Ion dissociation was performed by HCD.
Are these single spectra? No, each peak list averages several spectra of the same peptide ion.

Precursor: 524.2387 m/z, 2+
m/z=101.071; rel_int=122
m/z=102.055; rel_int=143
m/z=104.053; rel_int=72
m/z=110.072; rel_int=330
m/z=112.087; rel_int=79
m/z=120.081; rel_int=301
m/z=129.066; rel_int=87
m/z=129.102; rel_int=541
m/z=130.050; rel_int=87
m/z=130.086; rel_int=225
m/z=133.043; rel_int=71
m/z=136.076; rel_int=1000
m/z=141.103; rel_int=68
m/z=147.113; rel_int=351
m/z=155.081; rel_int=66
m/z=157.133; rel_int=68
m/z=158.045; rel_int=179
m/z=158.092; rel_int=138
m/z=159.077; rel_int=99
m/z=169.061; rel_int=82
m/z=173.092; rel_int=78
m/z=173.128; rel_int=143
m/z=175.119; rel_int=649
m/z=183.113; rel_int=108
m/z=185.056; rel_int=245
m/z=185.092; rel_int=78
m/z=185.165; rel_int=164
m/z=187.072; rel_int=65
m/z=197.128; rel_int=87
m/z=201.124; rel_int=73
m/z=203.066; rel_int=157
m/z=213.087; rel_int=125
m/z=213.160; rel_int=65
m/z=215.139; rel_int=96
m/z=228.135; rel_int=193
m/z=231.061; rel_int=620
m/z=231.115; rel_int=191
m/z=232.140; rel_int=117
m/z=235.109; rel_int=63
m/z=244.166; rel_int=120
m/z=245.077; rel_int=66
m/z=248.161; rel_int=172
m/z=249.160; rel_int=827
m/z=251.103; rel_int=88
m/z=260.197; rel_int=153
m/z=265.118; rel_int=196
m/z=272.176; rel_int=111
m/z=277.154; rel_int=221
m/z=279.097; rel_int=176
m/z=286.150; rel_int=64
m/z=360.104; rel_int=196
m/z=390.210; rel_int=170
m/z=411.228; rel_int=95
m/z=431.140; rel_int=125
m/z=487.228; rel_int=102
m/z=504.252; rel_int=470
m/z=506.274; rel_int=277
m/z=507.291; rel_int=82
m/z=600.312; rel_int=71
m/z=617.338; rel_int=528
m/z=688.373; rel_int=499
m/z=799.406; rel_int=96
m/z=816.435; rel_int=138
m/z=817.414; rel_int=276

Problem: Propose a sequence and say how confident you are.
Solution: N(deam)DEALNSQR
Conf.: near certain

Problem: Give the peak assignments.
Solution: Q immonium 101.071, E immonium 102.055, R-NH3 immonium 112.087, y1-NH3 158.092, y1 175.119, a2 203.066, b2 231.061, y2-NH3 286.150, b3 360.104, y3 390.210, b4 431.140, y4-NH3 487.228, y4 504.252, y5-NH3 600.312, y5 617.338, y6 688.373, y7-H2O 799.406, y7 817.414

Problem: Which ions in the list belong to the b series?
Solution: b2, b3 and b4.

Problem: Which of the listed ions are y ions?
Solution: y1, y3, y4, y5, y6 and y7.

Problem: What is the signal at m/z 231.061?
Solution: You are looking at b2 at m/z 231.061, which corresponds to the first 2 residues (ND), charge 1+.